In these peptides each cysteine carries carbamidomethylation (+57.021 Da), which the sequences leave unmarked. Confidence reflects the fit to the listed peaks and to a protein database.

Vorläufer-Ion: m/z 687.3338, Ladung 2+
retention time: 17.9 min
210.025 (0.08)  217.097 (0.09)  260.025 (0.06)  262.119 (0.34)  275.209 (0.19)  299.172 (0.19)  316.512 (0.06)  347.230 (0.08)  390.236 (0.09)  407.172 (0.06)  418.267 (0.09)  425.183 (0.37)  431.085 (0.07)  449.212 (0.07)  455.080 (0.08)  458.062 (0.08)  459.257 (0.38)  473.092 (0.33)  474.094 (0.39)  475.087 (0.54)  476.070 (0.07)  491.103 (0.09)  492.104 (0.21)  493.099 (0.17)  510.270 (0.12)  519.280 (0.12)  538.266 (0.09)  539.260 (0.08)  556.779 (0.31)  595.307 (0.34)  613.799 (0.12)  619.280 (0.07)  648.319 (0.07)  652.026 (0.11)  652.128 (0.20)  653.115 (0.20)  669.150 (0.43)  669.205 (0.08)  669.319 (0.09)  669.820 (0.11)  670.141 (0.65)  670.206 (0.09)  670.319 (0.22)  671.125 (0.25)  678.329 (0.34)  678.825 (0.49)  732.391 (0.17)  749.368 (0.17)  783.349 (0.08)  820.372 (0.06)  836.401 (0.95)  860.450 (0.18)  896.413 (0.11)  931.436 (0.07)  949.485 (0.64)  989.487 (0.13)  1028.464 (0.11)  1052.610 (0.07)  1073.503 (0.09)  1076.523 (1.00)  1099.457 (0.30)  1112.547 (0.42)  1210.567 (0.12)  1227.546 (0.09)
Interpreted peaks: 275.209 -> y2; 390.236 -> y3; 519.280 -> y4; 648.319 -> y5; 749.368 -> y6; 836.401 -> y7; 949.485 -> y8; 1112.547 -> y9; 556.779 -> y9++; 613.799 -> y10++; 262.119 -> b2; 425.183 -> b3; 538.266 -> b4; 1099.457 -> b9; 1227.546 -> b10; 407.172 -> b3-H2O; 510.270 -> a4; 678.329 -> p-H2O++; 678.825 -> p-NH3++
Possible sequences:
  FNYLSTEEDKK 0.99
Modified residues: none; Calculated monoisotopic mass: 1372.6511 Da; Precursor mass error: +1.4 ppm; Bond coverage: 10 of 10; Protein match: Oxygen-dependent choline dehydrogenase (betA, P60336); Protein positions: 414-424; Taxon: Staphylococcus aureus; Neutral mass: 1372.653 Da

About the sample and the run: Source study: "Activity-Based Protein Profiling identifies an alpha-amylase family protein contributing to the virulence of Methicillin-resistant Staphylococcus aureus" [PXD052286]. Sample species: Staphylococcus aureus. The sample: strain: USA300 JE2; material: cells; medium: tryptic soy agar with 100 mM MgCl2; time: 24 h growth; extract: streptavidin enrichment of probe-labelled proteins. Digestion was done with trypsin. The instrument was LTQ Orbitrap, and the fragmentation method was CID.